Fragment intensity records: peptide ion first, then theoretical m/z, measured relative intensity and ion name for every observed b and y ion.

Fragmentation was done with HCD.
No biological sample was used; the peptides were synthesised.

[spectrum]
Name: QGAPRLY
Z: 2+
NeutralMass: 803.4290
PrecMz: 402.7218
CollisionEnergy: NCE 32
Product m/z,intensity,ion
182.081,170,y1
186.087,30,b2
255.643,70,b5 2+
257.124,30,b3
274.663,310,y4 2+
295.165,40,y2
312.185,270,b6 2+
451.266,220,y3
548.319,999,y4
619.356,240,y5
676.378,300,y6

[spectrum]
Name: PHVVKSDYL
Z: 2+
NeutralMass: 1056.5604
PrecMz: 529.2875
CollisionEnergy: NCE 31
Product m/z,intensity,ion
132.102,60,y1
235.119,999,b2
295.165,140,y2
334.187,160,b3
382.208,90,b7 2+
433.256,120,b4
463.740,180,b8 2+
480.761,889,y8 2+
497.224,20,y4
561.351,40,b5
625.319,150,y5
648.383,30,b6
724.388,270,y6
763.410,90,b7
823.456,460,y7
926.473,50,b8
960.515,80,y8

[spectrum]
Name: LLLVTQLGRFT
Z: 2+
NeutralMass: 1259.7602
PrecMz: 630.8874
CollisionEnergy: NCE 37
Product m/z,intensity,ion
227.175,989,b2
340.259,280,b3
361.203,10,y6 2+
423.235,30,y3
439.328,30,b4
480.257,230,y4
593.341,290,y5
721.399,260,y6
822.447,999,y7
921.515,589,y8
994.641,20,b9
1034.599,559,y9
1147.683,60,y10